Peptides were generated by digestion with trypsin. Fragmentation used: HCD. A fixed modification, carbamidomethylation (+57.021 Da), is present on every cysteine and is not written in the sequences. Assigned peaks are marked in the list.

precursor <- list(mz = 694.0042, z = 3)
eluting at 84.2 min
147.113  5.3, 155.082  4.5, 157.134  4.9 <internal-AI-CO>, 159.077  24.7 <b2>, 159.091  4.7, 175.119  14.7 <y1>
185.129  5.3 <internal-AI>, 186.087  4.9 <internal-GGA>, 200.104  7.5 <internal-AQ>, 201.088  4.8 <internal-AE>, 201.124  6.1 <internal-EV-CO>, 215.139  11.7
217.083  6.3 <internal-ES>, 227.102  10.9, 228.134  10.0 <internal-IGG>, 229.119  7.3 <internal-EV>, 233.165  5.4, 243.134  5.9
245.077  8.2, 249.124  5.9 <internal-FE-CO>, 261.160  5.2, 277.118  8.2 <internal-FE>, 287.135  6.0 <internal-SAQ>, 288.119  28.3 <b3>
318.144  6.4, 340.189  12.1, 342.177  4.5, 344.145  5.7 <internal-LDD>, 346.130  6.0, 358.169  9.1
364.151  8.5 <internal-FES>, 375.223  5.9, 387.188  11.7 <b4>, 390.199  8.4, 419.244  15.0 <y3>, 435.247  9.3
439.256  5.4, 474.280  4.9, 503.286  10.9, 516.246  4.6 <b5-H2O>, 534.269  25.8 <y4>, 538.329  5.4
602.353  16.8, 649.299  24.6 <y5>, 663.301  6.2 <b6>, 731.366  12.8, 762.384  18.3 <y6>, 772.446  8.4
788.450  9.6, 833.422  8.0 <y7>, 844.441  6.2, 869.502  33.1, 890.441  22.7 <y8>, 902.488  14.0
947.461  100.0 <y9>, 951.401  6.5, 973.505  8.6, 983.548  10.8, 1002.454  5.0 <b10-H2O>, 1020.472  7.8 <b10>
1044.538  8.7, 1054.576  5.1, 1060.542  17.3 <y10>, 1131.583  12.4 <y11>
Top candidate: SAEVFESAQAIGGALDDLMR (confidence 99%)
Modifications: none
Formula: C88H142N24O32S
Calculated mass: 2078.9943 Da
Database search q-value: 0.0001
Residues whose order the peaks leave open: S1-A2, F5-E6, S7-Q9, L18-M19
Looks chimeric with: EDLPEIVVMANPGLQIWR [z=3] - 245.077 = b2, 474.280 = y3, 772.446 = y6, 869.502 = y7, 983.548 = y8, 1054.576 = y9